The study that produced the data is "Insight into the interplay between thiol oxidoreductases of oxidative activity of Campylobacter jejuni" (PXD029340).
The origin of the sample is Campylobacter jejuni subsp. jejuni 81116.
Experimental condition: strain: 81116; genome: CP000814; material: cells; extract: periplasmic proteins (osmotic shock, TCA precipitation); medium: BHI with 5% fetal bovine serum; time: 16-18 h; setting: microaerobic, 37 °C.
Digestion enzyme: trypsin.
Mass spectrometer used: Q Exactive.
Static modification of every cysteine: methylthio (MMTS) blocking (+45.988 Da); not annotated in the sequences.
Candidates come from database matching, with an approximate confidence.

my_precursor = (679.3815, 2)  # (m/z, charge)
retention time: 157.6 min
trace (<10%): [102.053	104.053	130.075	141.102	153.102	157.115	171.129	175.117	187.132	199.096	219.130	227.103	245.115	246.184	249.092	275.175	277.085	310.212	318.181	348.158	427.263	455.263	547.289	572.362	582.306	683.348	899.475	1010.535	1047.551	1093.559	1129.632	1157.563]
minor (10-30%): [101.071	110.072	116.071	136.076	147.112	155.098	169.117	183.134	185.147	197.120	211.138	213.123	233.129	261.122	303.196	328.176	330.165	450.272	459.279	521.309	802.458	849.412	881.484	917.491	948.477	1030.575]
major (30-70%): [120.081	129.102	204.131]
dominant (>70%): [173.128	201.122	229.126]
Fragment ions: 147.112: y1; 246.184: y2; 802.458: y8; 917.491: y9; 1030.575: y10; 1129.632: y11; 899.475: b8; 129.102: y1-H2O; 201.122: a2
Best match: DIVLDTEIGGVVK 99%
Modified residues: none; Explained intensity: 22%; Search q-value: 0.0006; Protein match: Polyisoprenoid-binding protein (BLL34_07380, A0A5T0H1I7); Position in protein: 131-143; Residues whose order the peaks leave open: D1-I2, T6-I8, G9-V11